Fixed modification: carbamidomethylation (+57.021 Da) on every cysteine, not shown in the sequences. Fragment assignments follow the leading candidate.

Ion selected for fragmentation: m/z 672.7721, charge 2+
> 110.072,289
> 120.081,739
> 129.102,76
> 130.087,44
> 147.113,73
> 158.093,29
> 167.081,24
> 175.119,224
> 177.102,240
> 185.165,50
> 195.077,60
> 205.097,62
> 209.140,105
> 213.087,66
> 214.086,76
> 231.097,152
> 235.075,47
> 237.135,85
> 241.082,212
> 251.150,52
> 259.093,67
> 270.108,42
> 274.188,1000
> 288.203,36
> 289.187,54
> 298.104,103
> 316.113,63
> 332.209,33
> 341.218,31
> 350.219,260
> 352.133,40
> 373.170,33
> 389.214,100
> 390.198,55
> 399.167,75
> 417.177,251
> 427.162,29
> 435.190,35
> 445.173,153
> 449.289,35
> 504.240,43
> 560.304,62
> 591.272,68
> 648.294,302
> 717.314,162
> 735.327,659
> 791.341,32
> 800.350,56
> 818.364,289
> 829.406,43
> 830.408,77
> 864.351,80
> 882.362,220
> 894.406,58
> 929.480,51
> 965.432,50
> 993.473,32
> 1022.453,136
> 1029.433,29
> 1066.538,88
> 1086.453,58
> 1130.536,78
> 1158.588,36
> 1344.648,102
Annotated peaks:
175.119,y1 +R
274.188,y2 +V
389.214,y3 +D
504.240,y4 +D
591.272,y5 +S
648.294,y6 +G
735.327,y7 +S
882.362,y8 +M(ox)
1029.433,y9 +F
1086.453,y10 +G
259.093,b2 +EE
316.113,b3 +G
158.093,y1-NH3
717.314,y7-H2O
818.364,y8-CH4SO
864.351,y8-H2O
965.432,y9-CH4SO
1022.453,y10-CH4SO
241.082,b2-H2O
298.104,b3-H2O
445.173,b4-H2O
231.097,a2
177.102,internal GF-CO
205.097,internal GF
235.075,internal M(ox)S
352.133,internal GFM(ox)
120.081,immonium F
ID: EEGFM(ox)SGSDDVR
How sure: near certain
Mods: oxidation on M5
Elemental formula: C53H81N15O24S
Order not shown by the fragments: none

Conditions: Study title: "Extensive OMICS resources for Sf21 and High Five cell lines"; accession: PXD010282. Species listed for the study: Spodoptera frugiperda and Trichoplusia ni. Experimental condition: strain: Sf21; material: cells; extract: tryptic peptides, high pH reversed-phase prefractionated; method: MaxQuant Andromeda peak list, HCD FTMS. Digestion enzyme: trypsin. Fragments with a clear isotope pattern were recalculated as singly charged ions.